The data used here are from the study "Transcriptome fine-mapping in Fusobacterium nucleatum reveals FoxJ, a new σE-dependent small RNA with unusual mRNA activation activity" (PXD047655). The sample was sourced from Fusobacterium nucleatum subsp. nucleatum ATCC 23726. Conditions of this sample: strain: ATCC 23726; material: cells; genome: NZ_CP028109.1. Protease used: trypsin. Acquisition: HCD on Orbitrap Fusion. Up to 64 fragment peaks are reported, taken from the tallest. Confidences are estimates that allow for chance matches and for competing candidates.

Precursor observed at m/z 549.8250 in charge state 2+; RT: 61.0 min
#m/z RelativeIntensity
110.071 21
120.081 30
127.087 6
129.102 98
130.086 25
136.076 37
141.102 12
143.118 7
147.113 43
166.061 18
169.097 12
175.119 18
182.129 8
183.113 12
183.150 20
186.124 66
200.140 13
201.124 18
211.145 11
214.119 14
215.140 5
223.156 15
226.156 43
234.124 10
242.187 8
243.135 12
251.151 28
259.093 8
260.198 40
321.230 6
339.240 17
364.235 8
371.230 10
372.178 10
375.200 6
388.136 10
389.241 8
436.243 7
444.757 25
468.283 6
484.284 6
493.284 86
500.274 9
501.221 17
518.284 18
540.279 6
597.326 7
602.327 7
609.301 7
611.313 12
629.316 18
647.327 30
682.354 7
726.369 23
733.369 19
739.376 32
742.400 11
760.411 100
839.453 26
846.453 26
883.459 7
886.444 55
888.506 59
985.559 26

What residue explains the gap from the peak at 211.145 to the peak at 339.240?
Observed difference: 128.095. Matching residue: lysine (K). Residue mass: 128.095.

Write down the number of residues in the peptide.
Number of residues: 9.

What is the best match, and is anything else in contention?
1. LPKLEEELK - very strong, 99%

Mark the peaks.
147.113 y1+ | 260.198 y2+ | 389.241 y3+ | 518.284 y4+ | 647.327 y5+ | 760.411 y6+ | 888.506 y7+ | 444.757 y7++ | 985.559 y8+ | 493.284 y8++ | 211.145 b2+ | 339.240 b3+ | 839.453 b7+ | 129.102 y1-H2O+ | 130.086 y1-NH3+ | 242.187 y2-H2O+ | 371.230 y3-H2O+ | 500.274 y4-H2O+ | 629.316 y5-H2O+ | 742.400 y6-H2O+ | 436.243 y7-NH3++ | 321.230 b3-H2O+ | 183.150 a2+ | 215.140 internal-LE-CO | 226.156 internal-PK | 243.135 internal-LE | 259.093 internal-EE | 372.178 internal-LEE | 388.136 internal-EEE | 468.283 internal-PKLE | 501.221 internal-LEEE | 597.326 internal-PKLEE | 726.369 internal-PKLEEE
Looks chimeric with: NVFGAATTYR, charge 2, m/z 550.28; its peaks: 175.119 y1+ | 214.119 b2+ | 540.279 y4+ | 611.313 y5+ | 682.354 y6+ | 739.376 y7+ | 886.444 y8+